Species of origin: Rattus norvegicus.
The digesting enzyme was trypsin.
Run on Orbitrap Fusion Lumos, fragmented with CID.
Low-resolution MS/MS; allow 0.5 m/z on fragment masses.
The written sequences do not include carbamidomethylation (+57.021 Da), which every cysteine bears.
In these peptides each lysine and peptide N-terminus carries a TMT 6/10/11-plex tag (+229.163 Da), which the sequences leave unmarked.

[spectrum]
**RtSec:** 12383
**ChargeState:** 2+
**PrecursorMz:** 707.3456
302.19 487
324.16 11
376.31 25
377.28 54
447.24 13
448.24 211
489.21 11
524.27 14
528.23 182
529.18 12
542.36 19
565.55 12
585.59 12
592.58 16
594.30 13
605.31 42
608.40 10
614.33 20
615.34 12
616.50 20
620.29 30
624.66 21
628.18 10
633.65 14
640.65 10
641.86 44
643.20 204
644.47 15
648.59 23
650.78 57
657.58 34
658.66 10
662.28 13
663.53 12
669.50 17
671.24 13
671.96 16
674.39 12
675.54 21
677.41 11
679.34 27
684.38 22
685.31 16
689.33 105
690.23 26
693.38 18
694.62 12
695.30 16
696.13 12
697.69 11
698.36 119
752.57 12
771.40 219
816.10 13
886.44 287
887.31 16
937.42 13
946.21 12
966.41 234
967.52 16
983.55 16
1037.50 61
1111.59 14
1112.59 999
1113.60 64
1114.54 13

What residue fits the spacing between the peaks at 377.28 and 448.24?
The match is alanine (A): gap 70.96, residue mass 71.04.

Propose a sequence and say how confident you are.
FAPPEDPEPW (confident)

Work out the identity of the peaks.
302.19  y2
377.28  b1
448.24  b2
528.23  y4
529.18  y4 iso1
643.20  y5
698.36  p-H2O++
771.40  b5
886.44  b6
887.31  b6 iso1
966.41  y8
967.52  y8 iso1
1037.50  y9
1112.59  b8
1113.60  b8 iso1